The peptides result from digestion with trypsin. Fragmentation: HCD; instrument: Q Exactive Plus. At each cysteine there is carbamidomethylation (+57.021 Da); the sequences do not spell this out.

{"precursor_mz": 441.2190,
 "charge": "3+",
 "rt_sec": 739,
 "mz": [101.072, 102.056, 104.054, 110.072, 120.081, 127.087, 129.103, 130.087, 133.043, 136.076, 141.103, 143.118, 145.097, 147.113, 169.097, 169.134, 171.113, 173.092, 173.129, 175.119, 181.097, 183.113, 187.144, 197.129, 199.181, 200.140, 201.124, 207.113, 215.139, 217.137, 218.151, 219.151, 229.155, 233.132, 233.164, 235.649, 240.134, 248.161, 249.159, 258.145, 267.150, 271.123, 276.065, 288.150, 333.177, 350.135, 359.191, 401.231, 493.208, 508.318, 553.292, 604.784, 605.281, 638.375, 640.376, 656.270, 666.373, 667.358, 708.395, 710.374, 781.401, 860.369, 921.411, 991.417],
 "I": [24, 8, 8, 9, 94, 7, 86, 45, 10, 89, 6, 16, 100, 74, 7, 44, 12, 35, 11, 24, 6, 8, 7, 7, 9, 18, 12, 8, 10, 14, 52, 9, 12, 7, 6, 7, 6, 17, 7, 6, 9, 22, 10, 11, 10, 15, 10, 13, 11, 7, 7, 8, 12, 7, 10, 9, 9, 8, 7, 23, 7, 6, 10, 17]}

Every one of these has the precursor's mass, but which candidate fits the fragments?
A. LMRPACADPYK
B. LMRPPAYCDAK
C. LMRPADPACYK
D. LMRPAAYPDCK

B = LMRPPAYCDAK.

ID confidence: 0.99
Peaks accounted for: 104.054 (immonium M), 129.103 (y1-H2O), 130.087 (y1-NH3), 133.043 (immonium C(cam)), 136.076 (immonium Y), 147.113 (y1), 200.140 (y2-H2O), 201.124 (b3(2+)), 217.137 (a2), 218.151 (y2), 219.151 (y2 M+1), 333.177 (y3), 401.231 (b3), 493.208 (y4), 604.784 (y10(2+)), 638.375 (a6), 656.270 (y5), 666.373 (b6), 921.411 (y8)